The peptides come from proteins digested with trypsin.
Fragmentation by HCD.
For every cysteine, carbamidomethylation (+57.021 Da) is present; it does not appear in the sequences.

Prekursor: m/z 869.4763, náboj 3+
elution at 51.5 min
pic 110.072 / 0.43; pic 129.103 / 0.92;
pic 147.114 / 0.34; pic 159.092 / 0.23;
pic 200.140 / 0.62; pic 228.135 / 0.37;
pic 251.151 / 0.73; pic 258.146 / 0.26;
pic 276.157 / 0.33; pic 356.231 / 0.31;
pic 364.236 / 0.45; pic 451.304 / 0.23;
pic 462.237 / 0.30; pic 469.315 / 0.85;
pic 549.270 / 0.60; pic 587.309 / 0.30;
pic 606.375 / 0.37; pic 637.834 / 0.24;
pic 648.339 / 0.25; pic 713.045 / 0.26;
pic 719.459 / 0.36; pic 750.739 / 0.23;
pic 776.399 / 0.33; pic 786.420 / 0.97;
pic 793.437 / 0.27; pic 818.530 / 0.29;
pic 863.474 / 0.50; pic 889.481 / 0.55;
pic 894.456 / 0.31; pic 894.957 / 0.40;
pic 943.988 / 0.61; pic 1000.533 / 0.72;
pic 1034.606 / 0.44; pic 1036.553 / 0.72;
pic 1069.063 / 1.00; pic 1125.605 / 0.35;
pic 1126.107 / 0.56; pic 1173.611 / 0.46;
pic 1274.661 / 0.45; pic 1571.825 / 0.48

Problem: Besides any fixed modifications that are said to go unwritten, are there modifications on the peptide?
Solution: No, none.

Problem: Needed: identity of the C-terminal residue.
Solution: Lysine (K)

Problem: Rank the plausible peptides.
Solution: ISRIHLVSEPSITHFLQVSWEK
Confidence: very high

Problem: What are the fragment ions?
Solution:
147.114 → y1
276.157 → y2
462.237 → y3
549.270 → y4
648.339 → y5
776.399 → y6
889.481 → y7
1036.553 → y8
1173.611 → y9
587.309 → y9++
1274.661 → y10
637.834 → y10++
1571.825 → y13
786.420 → y13++
894.456 → y15++
943.988 → y16++
1000.533 → y17++
1069.063 → y18++
1125.605 → y19++
750.739 → y19+++
129.103 → y1-H2O
258.146 → y2-H2O
863.474 → prec-H2O+++
200.140 → QV-CO internal
228.135 → QV internal
251.151 → IH internal
364.236 → IHL internal
110.072 → imm H
159.092 → imm W
894.957 → y15++ isotope
1126.107 → y19++ isotope